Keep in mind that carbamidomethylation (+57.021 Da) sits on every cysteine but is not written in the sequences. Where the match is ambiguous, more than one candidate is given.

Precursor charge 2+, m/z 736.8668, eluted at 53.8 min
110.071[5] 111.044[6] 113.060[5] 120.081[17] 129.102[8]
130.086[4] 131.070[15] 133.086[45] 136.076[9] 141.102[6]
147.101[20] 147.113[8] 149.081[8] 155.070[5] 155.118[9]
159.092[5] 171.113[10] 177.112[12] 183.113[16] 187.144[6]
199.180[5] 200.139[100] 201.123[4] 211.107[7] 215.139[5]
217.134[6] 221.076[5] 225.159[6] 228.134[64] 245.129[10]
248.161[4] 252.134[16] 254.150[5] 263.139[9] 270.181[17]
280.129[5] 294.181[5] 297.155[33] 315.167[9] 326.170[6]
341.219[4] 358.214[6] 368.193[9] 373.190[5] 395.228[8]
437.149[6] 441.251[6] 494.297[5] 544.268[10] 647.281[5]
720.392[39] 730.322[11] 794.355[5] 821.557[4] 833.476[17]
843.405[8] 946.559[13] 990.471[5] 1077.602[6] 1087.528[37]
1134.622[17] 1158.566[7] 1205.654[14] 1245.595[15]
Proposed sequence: NLSAPFICEFFK - 99%
Calculated mass: 1471.7170 Da
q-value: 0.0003
Stretches of unproven order: N1-L2, C8-E9
Fragment assignments: {"120.081": "F immonium", "129.102": "y(1)-H2O", "130.086": "y(1)-NH3", "147.113": "y(1)", "183.113": "int(LS-H2O)", "200.139": "a(2)", "201.123": "int(LS)", "211.107": "b(2)-NH3", "217.134": "int(PF-CO)", "228.134": "b(2)", "245.129": "int(PF)", "294.181": "y(2)", "297.155": "b(3)-H2O", "315.167": "b(3)", "358.214": "int(PFI)", "368.193": "b(4)-H2O", "437.149": "int(CEF)", "441.251": "y(3)", "544.268": "y(8)++", "647.281": "int(PFICE)", "730.322": "y(5)", "794.355": "int(PFICEF)", "843.405": "y(6)", "990.471": "y(7)", "1087.528": "y(8)", "1158.566": "y(9)", "1245.595": "y(10)"}

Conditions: Sampled organism(s): Arabidopsis thaliana. Anthers at flower stages 12-15 were collected; proteins were immunoprecipitated via the FLAG or GFP tag and analysed by LC-MS/MS on an LTQ instrument. Sample conditions: material: anthers; time: flower stage 12-15; genotype: wild type; extract: anti-FLAG immunoprecipitation. Protease for the digest: trypsin. The spectra come from LTQ, and fragmentation was by HCD.